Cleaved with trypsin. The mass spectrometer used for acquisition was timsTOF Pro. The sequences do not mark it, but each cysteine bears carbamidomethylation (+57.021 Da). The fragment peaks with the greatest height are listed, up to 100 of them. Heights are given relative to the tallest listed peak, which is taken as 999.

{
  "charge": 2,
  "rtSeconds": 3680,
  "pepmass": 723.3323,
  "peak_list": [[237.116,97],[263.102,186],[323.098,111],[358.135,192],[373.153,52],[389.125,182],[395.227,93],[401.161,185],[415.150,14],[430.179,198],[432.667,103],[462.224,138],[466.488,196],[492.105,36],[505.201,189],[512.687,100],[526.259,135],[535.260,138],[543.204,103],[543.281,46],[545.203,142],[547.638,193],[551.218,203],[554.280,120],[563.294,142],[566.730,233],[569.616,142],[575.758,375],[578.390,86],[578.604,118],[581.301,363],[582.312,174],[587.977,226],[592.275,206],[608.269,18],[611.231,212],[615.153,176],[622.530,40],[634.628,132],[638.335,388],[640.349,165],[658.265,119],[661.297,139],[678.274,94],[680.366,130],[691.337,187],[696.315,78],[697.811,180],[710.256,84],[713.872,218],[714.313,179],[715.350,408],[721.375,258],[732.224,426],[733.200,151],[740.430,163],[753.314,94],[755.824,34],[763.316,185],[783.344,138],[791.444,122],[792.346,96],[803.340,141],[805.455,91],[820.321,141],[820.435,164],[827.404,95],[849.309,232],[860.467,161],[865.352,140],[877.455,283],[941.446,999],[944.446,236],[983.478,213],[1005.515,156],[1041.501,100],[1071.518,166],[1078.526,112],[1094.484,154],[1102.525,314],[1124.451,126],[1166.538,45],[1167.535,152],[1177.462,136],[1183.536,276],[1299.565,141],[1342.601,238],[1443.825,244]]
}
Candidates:
- DFNQGGM(ox)VWTFK: very strong
Mods: oxidation on M7
Molecular formula: C66H92N16O19S
Intensity explained: 27%
Backbone bonds with an ion: 8 of 11
Order not shown by the fragments: D1-F2, T10-F11
Identified fragments:
mz,ion
395.227,y3
581.301,y4
680.366,y5
827.404,y6
941.446,y8
535.260,y9^2+
1183.536,y10
592.275,y10^2+
263.102,b2
505.201,b4
865.352,b8
1299.565,b11
563.294,y4-H2O
877.455,y8-CH4SO
462.224,y8-H2O^2+
526.259,y9-H2O^2+
1166.538,y10-NH3
545.203,b5-NH3
714.313,parent-H2O^2+